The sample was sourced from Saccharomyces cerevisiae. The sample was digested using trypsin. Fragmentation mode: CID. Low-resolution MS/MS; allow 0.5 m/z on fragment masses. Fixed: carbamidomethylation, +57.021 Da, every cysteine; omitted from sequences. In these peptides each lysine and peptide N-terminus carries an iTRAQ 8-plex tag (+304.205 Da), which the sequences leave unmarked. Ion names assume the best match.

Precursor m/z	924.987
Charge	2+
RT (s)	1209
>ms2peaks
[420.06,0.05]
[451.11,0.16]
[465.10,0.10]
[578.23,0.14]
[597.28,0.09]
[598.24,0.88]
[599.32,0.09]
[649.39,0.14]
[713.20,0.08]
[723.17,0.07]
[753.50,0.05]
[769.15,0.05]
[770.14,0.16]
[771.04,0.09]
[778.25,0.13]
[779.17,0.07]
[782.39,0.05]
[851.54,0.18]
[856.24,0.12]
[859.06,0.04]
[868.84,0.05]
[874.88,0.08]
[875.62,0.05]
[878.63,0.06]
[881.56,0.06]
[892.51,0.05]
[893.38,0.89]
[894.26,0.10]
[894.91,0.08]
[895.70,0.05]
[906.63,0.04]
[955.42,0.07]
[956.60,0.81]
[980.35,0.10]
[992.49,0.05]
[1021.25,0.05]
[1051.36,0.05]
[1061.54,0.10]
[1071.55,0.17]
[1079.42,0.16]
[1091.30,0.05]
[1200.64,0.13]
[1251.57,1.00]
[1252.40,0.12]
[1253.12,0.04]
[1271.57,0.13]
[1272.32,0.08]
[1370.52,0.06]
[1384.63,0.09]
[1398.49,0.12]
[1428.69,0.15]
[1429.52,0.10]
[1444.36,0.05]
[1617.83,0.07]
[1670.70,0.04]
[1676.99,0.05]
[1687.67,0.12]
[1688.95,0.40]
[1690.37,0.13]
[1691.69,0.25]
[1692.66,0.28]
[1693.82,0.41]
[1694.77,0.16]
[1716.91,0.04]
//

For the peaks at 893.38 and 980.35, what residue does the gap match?
The step is 86.97; serine (S) has residue mass 87.03 and matches it.

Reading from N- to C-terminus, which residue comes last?
The residue is lysine (K).

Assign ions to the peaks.
y1 +K 451.11; y2 +F 598.24; y3 +D 713.20; y4 +G 770.14; y6 +SV 956.60; y7 +D 1071.55; y8 +E 1200.64; y9 +A 1271.57; y10 +L 1384.63; b1 +C 465.10; b2 +L 578.23; b3 +A 649.39; b4 +E 778.25; b5 +D 893.38; b6 +S 980.35; b7 +V 1079.42; b9 +GD 1251.57; b10 +F 1398.49; y4-NH3 753.50; y5-H2O 851.54; b7-H2O 1061.54; a7 1051.36; a10 1370.52; y2 13C 599.32; y4 13C 771.04; b4 13C 779.17; b5 13C 894.26; b9 13C 1252.40

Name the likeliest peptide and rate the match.
#1 CLAEDSVGDFK (0.99)

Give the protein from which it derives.
Ubiquitin-like modifier HUB1 (HUB1, Q6Q546), residues 18 to 28.

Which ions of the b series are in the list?
b1, b2, b3, b4, b5, b6, b7, b9 and b10.